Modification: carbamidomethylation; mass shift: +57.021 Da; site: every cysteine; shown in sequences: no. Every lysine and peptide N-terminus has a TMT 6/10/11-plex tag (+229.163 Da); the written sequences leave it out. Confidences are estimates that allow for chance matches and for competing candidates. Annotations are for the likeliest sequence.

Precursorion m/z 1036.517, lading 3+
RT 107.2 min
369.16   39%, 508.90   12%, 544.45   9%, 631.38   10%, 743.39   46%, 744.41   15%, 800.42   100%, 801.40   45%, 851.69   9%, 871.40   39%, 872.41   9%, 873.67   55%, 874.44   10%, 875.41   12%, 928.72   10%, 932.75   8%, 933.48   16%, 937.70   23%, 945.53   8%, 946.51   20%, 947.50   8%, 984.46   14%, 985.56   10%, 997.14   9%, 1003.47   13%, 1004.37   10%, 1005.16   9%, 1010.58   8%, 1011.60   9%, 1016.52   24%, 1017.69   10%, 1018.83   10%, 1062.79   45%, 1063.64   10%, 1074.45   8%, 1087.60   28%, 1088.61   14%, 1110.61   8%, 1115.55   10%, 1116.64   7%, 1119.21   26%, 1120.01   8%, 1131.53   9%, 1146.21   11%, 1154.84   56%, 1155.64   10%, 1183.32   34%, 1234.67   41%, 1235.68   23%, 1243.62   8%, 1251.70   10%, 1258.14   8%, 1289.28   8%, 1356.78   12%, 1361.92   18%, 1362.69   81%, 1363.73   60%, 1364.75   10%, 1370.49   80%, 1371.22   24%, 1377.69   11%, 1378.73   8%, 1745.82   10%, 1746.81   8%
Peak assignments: 369.16 (y3 +PPR) | 743.39 (y7) | 800.42 (y8 +G) | 871.40 (y9 +A) | 984.46 (y10 +L) | 1115.55 (y11 +M) | 1243.62 (y12 +Q) | 1745.82 (y16) | 873.67 (y16 2+) | 937.70 (y17 2+ +Q) | 945.53 (b6) | 1016.52 (b7 +A) | 508.90 (b7 2+) | 1087.60 (b8 +A) | 544.45 (b8 2+) | 1234.67 (b9 +F) | 1362.69 (b10 +Q) | 851.69 (b13 2+ +PNQ) | 997.14 (b15 2+ +YQ) | 1062.79 (b16 2+ +M) | 1119.21 (b17 2+ +L) | 1154.84 (b18 2+ +A) | 1183.32 (b19 2+ +G) | 1370.49 (b23 2+) | 744.41 (y7 isotope) | 801.40 (y8 isotope) | 872.41 (y9 isotope) | 985.56 (y10 isotope) | 1017.69 (b7 isotope) | 1088.61 (b8 isotope) | 1116.64 (y11 isotope) | 1235.68 (b9 isotope) | 1363.73 (b10 isotope) | 1746.81 (y16 isotope)
Proposed sequence: MLQTQNAAFQPNQYQMLAGPGGYPPR
Conf.: 0.90
Mods: only the fixed ones | Chemical formula: C135[13C]4H212N37[15N]O39S2 | Explained intensity: 75% | Backbone bonds with an ion: 13 of 25 | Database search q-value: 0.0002 | Species: Homo sapiens

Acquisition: organism=Homo sapiens. Experimental condition: fraction: 17. The protein sample was treated with trypsin for digestion. Run on Orbitrap Fusion Lumos, fragmented with CID. Fragments were measured at unit resolution, so match them within 0.5 m/z.